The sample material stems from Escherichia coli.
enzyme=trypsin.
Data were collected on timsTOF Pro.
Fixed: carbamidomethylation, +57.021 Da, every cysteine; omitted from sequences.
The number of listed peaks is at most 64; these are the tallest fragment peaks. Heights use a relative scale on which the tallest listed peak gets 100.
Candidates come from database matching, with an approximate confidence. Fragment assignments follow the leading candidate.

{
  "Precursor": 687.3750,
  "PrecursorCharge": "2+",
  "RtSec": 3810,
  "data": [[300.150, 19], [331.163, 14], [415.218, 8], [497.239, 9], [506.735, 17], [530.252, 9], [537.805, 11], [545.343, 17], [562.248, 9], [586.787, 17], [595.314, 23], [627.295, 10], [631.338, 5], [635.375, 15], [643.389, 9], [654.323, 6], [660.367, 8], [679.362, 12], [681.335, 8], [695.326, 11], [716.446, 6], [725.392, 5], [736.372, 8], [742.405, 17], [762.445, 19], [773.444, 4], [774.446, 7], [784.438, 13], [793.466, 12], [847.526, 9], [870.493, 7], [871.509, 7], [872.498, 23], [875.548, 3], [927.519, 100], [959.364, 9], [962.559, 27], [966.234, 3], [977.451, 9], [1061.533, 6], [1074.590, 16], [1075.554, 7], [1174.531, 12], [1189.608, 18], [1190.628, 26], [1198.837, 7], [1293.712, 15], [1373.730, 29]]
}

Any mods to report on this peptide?
Nope.

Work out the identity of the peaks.
y4 = 545.343, y5 = 660.367, y6 = 773.444, y7 = 870.493, y8 = 927.519, y9 = 1074.590, y9++ = 537.805, y10 = 1189.608, y10++ = 595.314, b3 = 300.150, y10-NH3++ = 586.787, precursor = 1373.730

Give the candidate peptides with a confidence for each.
ALDFGPIDELRK (near certain, 99%)

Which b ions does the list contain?
b3.

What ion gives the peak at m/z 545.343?
The signal at m/z 545.343 corresponds to y4, namely the last 4 residues (ELRK), charge 1+.